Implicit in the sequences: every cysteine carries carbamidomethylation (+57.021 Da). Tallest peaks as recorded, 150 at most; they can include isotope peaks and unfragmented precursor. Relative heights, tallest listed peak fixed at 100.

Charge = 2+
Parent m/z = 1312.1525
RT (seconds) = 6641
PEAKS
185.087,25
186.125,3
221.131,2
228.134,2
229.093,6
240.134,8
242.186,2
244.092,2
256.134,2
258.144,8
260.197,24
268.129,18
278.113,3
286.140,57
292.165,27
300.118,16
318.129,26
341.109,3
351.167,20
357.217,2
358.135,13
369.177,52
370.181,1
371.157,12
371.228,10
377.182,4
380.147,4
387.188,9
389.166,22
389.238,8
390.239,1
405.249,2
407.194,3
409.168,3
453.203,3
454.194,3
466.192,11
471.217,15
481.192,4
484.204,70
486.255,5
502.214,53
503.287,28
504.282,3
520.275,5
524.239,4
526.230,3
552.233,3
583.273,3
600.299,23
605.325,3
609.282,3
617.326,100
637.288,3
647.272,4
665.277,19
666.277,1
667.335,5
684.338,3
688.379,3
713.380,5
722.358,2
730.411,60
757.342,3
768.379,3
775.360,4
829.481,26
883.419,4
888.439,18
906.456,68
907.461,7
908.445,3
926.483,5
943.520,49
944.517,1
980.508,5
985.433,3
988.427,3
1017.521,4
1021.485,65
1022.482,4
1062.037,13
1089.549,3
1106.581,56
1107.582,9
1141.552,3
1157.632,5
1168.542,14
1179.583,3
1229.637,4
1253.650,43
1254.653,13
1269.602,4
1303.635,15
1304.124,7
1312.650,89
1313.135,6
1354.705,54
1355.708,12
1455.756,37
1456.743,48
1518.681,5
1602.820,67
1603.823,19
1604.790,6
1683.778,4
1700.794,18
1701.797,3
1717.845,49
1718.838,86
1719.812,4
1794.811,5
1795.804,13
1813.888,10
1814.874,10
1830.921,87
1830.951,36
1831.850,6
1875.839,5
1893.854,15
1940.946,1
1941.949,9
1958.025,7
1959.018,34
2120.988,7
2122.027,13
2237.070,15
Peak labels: 260.20 = y2 | 389.24 = y3 | 503.29 = y4 | 617.33 = y5 | 730.41 = y6 | 829.48 = y7 | 943.52 = y8 | 1106.58 = y9 | 1253.65 = y10 | 1354.71 = y11 | 1455.76 = y12 | 1602.82 = y13 | 1717.85 = y14 | 1830.92 = y15 | 1959.02 = y16 | 286.14 = b3 | 387.19 = b4 | 502.21 = b5 | 665.28 = b6 | 906.46 = b8 | 1021.49 = b9 | 1168.54 = b10 | 1269.60 = b11 | 1794.81 = b15 | 2120.99 = b18 | 242.19 = y2-H2O | 371.23 = y3-H2O | 486.26 = y4-NH3 | 600.30 = y5-NH3 | 713.38 = y6-NH3 | 926.48 = y8-NH3 | 1089.55 = y9-NH3 | 1700.79 = y14-NH3 | 1813.89 = y15-NH3 | 268.13 = b3-H2O | 369.18 = b4-H2O | 484.20 = b5-H2O | 647.27 = b6-H2O | 775.36 = b7-H2O | 888.44 = b8-H2O | 258.14 = a3 | 1303.64 = precursor-NH3++ | 228.13 = internal IN | 229.09 = internal NN | 244.09 = internal NE | 278.11 = internal YN | 292.17 = internal YK | 300.12 = internal TTD-H2O | 318.13 = internal TTD | 358.14 = internal NNE | 377.18 = internal YNV | 380.15 = internal TDY | 389.17 = internal ATTD | 405.25 = internal YKL | 407.19 = internal DYK | 471.22 = internal INNE | 481.19 = internal TTDY | 504.28 = internal KLDF | 520.28 = internal DYKL | 526.23 = internal TFYN | 370.18 = b4-H2O isotope | 390.24 = y3 isotope | 666.28 = b6 isotope | 907.46 = b8 isotope | 944.52 = y8 isotope | 1022.48 = b9 isotope | 1107.58 = y9 isotope | 1254.65 = y10 isotope | 1355.71 = y11 isotope | 1603.82 = y13 isotope | 1701.80 = y14-NH3 isotope | 1718.84 = y14 isotope
Matches:
1. [Acetyl]-AATTDYKLDFTTFYNVINNELK | 0.99
Mods: acetylation on the N-terminus
Chemical formula: C120H179N27O39
Monoisotopic mass: 2622.2853 Da
Error: +1.9 ppm
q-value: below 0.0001
Measured neutral mass: 2622.290 Da

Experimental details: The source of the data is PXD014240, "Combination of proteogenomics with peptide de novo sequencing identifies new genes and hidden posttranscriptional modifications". The biological material was derived from Sordaria macrospora. Recorded for this sample: strain: R19027 (wild type); genotype: wild type; genome: PRJNA391581; material: mycelium; time: 7 days; medium: BMM liquid medium; method: trypsin digestion, pH 8. Proteins were proteolysed with trypsin.